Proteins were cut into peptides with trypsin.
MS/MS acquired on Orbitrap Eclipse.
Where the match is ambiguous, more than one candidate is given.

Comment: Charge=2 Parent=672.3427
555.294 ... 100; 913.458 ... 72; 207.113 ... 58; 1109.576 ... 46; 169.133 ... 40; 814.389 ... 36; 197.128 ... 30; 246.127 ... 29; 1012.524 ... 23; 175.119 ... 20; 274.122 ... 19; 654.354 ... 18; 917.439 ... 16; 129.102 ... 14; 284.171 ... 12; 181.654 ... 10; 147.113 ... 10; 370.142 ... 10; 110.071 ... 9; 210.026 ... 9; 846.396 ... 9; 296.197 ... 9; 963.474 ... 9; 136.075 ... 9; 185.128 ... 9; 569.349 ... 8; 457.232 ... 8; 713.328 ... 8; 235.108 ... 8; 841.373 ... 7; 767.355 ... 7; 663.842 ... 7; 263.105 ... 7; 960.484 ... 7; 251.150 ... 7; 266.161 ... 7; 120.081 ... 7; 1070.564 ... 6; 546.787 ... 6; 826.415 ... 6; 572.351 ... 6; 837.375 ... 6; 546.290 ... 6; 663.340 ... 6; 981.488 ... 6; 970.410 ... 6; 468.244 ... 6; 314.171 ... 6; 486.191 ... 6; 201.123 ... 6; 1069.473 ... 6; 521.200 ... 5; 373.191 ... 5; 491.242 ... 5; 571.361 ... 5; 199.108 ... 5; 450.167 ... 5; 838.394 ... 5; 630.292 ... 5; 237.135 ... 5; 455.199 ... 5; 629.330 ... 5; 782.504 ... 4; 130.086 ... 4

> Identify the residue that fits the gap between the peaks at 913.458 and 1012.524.
The gap equals 99.066 and corresponds to valine (V), which has a residue mass of 99.068.

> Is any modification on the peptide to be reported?
Yes. Modification(s): carbamidomethylation on C6.

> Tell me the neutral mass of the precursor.
The neutral mass is 1342.671 Da, from (m/z − 1.00728) × 2.

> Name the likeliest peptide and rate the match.
SFPVVC(+57.02)EQLHK (0.99)

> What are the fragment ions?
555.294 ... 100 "y9++"; 913.458 ... 72 "y7+"; 207.113 ... 58 "a2+"; 1109.576 ... 46 "y9+"; 169.133 ... 40 "internal PV-CO"; 814.389 ... 36 "y6+"; 197.128 ... 30 "internal PV"; 246.127 ... 29 "n/a"; 1012.524 ... 23 "y8+"; 175.119 ... 20 "n/a"; 274.122 ... 19 "n/a"; 654.354 ... 18 "y5+"; 917.439 ... 16 "n/a"; 129.102 ... 14 "y1-H2O+"; 284.171 ... 12 "y2+"; 181.654 ... 10 "n/a"; 147.113 ... 10 "y1+"; 370.142 ... 10 "n/a"; 110.071 ... 9 "imm(H)"; 210.026 ... 9 "n/a"; 846.396 ... 9 "n/a"; 296.197 ... 9 "internal PVV"; 963.474 ... 9 "n/a"; 136.075 ... 9 "n/a"; 185.128 ... 9 "n/a"; 569.349 ... 8 "n/a"; 457.232 ... 8 "y7++"; 713.328 ... 8 "internal PVVC(+57.02)EQ"; 235.108 ... 8 "b2+"; 841.373 ... 7 "n/a"; 767.355 ... 7 "n/a"; 663.842 ... 7 "parent-H2O++ isotope"; 263.105 ... 7 "n/a"; 960.484 ... 7 "n/a"; 251.150 ... 7 "internal LH"; 266.161 ... 7 "y2-H2O+"; 120.081 ... 7 "imm(F)"; 1070.564 ... 6 "n/a"; 546.787 ... 6 "y9-H2O++ isotope"; 826.415 ... 6 "n/a"; 572.351 ... 6 "n/a"; 837.375 ... 6 "n/a"; 546.290 ... 6 "y9-H2O++"; 663.340 ... 6 "parent-H2O++"; 981.488 ... 6 "n/a"; 970.410 ... 6 "n/a"; 468.244 ... 6 "n/a"; 314.171 ... 6 "n/a"; 486.191 ... 6 "n/a"; 201.123 ... 6 "n/a"; 1069.473 ... 6 "n/a"; 521.200 ... 5 "n/a"; 373.191 ... 5 "n/a"; 491.242 ... 5 "n/a"; 571.361 ... 5 "n/a"; 199.108 ... 5 "n/a"; 450.167 ... 5 "n/a"; 838.394 ... 5 "n/a"; 630.292 ... 5 "n/a"; 237.135 ... 5 "n/a"; 455.199 ... 5 "n/a"; 629.330 ... 5 "n/a"; 782.504 ... 4 "n/a"; 130.086 ... 4 "y1-NH3+"

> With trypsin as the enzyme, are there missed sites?
Zero.

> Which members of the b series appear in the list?
b2.

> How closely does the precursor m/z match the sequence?
With a calculated m/z of 672.3425, the error comes to +0.4 ppm.